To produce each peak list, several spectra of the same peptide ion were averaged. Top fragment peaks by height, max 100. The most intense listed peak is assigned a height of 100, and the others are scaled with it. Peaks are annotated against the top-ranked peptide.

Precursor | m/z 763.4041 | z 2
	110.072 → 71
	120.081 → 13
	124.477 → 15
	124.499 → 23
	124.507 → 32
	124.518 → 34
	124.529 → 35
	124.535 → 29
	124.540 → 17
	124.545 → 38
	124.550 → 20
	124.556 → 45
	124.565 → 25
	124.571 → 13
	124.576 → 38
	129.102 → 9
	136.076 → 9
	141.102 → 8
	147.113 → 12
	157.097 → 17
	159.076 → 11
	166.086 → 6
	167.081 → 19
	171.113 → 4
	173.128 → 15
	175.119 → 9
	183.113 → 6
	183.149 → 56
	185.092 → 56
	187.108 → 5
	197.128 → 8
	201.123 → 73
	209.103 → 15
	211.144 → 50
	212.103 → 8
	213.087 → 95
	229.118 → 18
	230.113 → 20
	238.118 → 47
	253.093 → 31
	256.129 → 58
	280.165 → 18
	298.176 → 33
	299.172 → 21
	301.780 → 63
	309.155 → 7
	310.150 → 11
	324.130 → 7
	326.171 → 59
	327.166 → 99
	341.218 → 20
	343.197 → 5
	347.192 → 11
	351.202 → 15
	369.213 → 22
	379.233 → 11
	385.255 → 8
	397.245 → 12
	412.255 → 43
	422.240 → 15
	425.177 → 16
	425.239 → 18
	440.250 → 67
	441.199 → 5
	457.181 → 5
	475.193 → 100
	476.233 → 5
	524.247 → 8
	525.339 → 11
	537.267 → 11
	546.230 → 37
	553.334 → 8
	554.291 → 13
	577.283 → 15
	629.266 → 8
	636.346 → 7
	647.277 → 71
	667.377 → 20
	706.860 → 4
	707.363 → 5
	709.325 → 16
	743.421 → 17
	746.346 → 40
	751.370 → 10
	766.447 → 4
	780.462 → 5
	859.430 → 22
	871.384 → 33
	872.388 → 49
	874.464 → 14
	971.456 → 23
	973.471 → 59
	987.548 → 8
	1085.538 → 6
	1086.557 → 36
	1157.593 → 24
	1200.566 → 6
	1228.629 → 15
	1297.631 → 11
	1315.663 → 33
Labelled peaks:
* 110.072 = imm H
* 120.081 = imm F
* 166.086 = y1
* 183.149 = a2
* 211.144 = b2
* 212.103 = int SAA-H2O
* 230.113 = int SAA
* 238.118 = int PSA-H2O
* 256.129 = int PSA
* 280.165 = b3-H2O
* 298.176 = b3
* 299.172 = int AIN
* 310.150 = int TAH
* 324.130 = int AHD
* 327.166 = int PSAA
* 341.218 = a4
* 343.197 = int SAAI
* 351.202 = b4-H2O
* 369.213 = b4
* 412.255 = a5
* 422.240 = b5-H2O
* 425.177 = int TAHD
* 440.250 = b5
* 457.181 = y4-H2O
* 475.193 = y4
* 525.339 = a6
* 546.230 = y5
* 553.334 = b6
* 554.291 = int PSAAIN
* 629.266 = y6-H2O
* 647.277 = y6
* 667.377 = b7
* 706.860 = y14²⁺
* 707.363 = y14²⁺ isotope
* 746.346 = y7
* 780.462 = b8
* 859.430 = y8
* 973.471 = y9
* 1086.557 = y10
* 1157.593 = y11
* 1228.629 = y12
* 1315.663 = y13
Suggested sequence: LPSAAINLVTAHDGF
ID confidence: firm
Intensity explained: 50%
Bonds covered: 12 of 14
Source protein: Glycogen debranching enzyme (glgX, P15067)
Residues: 431-445

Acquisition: The sample derives from Escherichia coli. Ions fragmented via HCD.